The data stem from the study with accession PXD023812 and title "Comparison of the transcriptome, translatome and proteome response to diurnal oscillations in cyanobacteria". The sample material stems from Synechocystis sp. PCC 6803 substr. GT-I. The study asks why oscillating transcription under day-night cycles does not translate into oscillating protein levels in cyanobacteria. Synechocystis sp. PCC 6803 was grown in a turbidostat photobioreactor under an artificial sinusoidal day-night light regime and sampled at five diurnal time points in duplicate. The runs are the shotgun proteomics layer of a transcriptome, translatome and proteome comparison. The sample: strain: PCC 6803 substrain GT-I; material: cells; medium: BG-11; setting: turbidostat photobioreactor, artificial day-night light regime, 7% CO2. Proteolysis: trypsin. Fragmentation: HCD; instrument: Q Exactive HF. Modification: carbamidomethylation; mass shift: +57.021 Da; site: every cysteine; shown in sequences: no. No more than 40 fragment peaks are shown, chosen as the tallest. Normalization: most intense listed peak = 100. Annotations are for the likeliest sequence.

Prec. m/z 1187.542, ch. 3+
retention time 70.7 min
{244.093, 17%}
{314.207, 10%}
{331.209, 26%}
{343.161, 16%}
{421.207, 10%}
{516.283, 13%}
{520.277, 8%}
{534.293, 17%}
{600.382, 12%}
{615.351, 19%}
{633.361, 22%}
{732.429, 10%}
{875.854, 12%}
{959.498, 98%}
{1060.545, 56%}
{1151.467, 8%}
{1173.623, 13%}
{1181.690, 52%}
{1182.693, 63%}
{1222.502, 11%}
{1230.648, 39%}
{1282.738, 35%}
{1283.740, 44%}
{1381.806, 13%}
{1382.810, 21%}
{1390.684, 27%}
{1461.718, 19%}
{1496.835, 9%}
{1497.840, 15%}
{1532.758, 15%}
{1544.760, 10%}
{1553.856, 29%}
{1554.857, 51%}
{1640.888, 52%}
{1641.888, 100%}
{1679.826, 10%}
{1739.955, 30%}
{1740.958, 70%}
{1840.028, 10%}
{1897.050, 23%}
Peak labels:
m/z 331.209: y3 +GVR
m/z 959.498: y9
m/z 1060.545: y10 +T
m/z 1173.623: y11 +I
m/z 1230.648: y12 +G
m/z 1390.684: y13 +C
m/z 1461.718: y14 +A
m/z 1532.758: y15 +A
m/z 1679.826: y16 +F
m/z 244.093: b2 +DQ
m/z 343.161: b3 +V
m/z 1151.467: b9
m/z 1222.502: b10 +A
m/z 314.207: int. TVL
First choice: DQVYNCEELACGETVLFAACGITPGTLMEGVR [90%]
Elemental formula: C150H238N40O52S4 | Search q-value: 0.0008 | From protein: D-fructose 1,6-bisphosphatase class 2/sedoheptulose 1,7-bisphosphatase (slr2094, P73922) | Species: Synechocystis sp. | Observed mass: 3559.604 Da | Specificity: one end was not made by the enzyme